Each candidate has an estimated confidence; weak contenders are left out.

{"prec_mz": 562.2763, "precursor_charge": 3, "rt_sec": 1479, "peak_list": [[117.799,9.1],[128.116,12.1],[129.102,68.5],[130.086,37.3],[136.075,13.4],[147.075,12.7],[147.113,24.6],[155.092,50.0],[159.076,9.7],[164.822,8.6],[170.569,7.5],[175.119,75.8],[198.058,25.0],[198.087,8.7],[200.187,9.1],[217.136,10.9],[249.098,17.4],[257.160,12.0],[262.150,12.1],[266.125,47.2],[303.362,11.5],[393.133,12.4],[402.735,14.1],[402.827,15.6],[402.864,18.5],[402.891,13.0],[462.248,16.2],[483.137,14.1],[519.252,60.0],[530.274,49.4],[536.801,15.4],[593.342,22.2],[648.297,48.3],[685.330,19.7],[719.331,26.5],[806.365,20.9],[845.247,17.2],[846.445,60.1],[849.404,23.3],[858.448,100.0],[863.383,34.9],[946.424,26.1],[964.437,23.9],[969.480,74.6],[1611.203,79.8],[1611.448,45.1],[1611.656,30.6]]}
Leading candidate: LGHATIQTGSAEQESR - almost certain
Elemental formula: C68H113N23O27 | Theoretical neutral mass: 1683.8176 Da | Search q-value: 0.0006 | From protein: Putative glutamate receptor, kainate (A0A3Q0KPB7) | Residues: 1083-1098 | Neutral mass: 1683.807 Da | Residues the ladder does not order: L1-I6, Q13-E14
Interpreted peaks:
175.12	y1
262.15	y2
519.25	y4
648.30	y5
719.33	y6
806.37	y7
863.38	y8
964.44	y9
593.34	b6
946.42	y9-H2O
462.25	b5-H2O
266.13	int. GHA

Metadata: Sample: Schistosoma mansoni. For digestion, trypsin was used. Instrument = Q Exactive HF.